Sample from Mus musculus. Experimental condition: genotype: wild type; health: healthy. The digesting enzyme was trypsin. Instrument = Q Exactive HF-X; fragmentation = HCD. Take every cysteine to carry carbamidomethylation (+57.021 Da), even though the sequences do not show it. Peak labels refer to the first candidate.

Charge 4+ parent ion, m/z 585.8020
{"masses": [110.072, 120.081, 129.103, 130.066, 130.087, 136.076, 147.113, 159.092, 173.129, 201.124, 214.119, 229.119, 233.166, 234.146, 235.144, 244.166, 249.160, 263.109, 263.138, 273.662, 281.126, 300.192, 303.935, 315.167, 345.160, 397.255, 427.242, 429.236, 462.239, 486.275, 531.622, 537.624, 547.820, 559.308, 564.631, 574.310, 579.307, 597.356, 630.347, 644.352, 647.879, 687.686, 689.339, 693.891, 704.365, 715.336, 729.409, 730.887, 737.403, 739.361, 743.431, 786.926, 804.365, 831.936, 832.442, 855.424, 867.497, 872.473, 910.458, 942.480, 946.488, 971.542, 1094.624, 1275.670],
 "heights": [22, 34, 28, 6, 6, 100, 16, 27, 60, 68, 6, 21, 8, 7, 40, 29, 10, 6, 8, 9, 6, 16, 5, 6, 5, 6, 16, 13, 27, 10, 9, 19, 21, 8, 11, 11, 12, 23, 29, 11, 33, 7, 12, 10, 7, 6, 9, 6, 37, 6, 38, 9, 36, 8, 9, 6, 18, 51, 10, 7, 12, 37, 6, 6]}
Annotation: 110.072 imm(H) | 120.081 imm(F) | 129.103 y1-H2O | 130.087 y1-NH3 | 136.076 imm(Y) | 147.113 y1 | 159.092 imm(W) | 234.146 y2 | 235.144 a2 | 263.138 b2 | 462.239 y4 | 730.887 y13++ | 831.936 y15++ | 832.442 y15++ M+1 | 942.480 y8 | 946.488 y18++ | 1275.670 y11
Leading candidate: VYWGTATTGKPHVAYFVPMSK (fairly high, 90%)
Elemental formula: C111H162N26O28S
Monoisotopic mass: 2339.1773 Da
Precursor error: +0.7 ppm
Share of listed intensity explained: 31%
Bond coverage: 9 of 20
Protein match: Tyrosine--tRNA ligase, cytoplasmic (Yars1, Q91WQ3)
Measured neutral mass: 2339.179 Da
Stretches of unproven order: V1-Y2, G4-A6, G9-K10, P11-V13, A14-V17, P18-M19
Apparently also in the isolation window: SLVEIADTVPK, charge 2, m/z 586.33; its peaks: 201.124 b2 | 244.166 y2 | 300.192 b3 | 429.236 b4 | 559.308 y5 | 630.347 y6 | 743.431 y7 | 872.473 y8 | 971.542 y9